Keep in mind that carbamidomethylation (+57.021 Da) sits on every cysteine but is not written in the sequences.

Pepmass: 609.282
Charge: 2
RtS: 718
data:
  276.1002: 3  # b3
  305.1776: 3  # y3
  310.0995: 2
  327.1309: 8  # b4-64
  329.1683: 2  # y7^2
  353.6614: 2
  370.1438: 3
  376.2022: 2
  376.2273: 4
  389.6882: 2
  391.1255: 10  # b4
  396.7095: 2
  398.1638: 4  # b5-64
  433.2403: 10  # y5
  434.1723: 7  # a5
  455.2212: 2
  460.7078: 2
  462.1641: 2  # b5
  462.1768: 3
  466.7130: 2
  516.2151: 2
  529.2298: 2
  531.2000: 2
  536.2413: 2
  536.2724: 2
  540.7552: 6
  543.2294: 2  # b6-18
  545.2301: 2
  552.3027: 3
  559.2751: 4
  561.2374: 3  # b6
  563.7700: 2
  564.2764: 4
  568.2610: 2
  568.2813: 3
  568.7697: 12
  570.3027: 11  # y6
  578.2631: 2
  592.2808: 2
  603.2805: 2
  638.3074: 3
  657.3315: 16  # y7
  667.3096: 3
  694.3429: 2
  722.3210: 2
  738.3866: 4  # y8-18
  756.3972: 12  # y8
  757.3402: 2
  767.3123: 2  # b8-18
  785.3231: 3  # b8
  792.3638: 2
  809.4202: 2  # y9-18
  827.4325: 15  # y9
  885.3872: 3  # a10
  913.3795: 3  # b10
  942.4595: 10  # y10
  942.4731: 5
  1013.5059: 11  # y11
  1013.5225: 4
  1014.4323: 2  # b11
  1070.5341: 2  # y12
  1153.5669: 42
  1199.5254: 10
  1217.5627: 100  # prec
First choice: M[+15.9949]GADAVSHGATGK
Estimated confidence: almost certain
Formula: C48H80N16O19S; Calculated monoisotopic mass: 1216.5506 Da; Intensity explained: 63%; Cleavages seen: 10 of 12; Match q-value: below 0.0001; Protein match: Argininosuccinate synthase (argG, B8GXL9); Position in protein: 114-126; Observed mass: 1216.549 Da

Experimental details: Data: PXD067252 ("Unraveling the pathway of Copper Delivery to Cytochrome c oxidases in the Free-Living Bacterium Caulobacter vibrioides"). The biological material was derived from Caulobacter vibrioides NA1000. Recorded for this sample: strain: NA1000; material: whole cells. The enzyme used for digestion was trypsin. Data were collected on timsTOF Pro.